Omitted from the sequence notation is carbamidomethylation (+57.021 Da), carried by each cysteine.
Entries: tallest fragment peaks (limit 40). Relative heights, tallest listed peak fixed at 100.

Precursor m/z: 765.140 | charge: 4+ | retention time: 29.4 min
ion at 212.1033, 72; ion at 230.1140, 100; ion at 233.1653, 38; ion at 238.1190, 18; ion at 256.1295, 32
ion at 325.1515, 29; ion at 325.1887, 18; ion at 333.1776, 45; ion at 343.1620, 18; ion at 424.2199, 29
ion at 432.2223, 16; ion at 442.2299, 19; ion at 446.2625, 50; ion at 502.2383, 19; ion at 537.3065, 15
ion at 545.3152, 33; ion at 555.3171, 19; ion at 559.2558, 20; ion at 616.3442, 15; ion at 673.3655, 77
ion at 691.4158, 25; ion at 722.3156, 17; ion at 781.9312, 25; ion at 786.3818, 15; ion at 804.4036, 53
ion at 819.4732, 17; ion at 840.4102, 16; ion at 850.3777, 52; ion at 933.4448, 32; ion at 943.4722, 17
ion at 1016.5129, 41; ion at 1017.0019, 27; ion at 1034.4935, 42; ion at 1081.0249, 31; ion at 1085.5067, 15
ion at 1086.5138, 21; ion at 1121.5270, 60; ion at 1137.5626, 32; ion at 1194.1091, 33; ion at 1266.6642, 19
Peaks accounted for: b2-H2O+ (212.1033), b2+ (230.1140), PGT-H2O internal (238.1190), PGT internal (256.1295), y3+ (333.1776), PGTS internal (343.1620), PGTSV internal (442.2299), y4+ (446.2625), PGTSVL internal (555.3171), y14++ (781.9312), y26+++ (943.4722), y19++ (1081.0249), y20++ (1137.5626), y21++ (1194.1091)
First choice: TQPGTSVLIEGHCDERGTLAYNLVLGEK
Confidence: strong, 90%
Mods: only the fixed ones
Molecular formula: C131H213N37O45S
Monoisotopic mass: 3056.5237 Da
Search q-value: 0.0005
Species: Nitrospira moscoviensis
Further peaks fit a co-eluting peptide: M(ox)PSAVGYQPNLSTEMGALQER, 3+, precursor 765.70. Ions: y3+ (432.2223), b6+ (559.2558), y5+ (616.3442), y6+ (673.3655), b7+ (722.3156), y7+ (804.4036), b8+ (850.3777), y8+ (933.4448), y9+ (1034.4935), y10+ (1121.5270)

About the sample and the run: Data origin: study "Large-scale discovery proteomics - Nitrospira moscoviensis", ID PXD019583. In terms of species, the sample is from Nitrospira moscoviensis. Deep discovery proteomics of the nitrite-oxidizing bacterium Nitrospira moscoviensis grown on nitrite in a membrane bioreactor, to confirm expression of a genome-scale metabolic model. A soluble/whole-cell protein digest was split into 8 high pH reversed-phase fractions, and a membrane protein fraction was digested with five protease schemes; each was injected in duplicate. Experimental condition: strain: M-1; genome: NZ_CP011801.1; material: cells; medium: NOB mineral salts medium with nitrite; setting: membrane bioreactor, steady state; extract: membrane protein fraction (DDM solubilised). Peptides were produced with trypsin as the protease. The instrument was Q Exactive.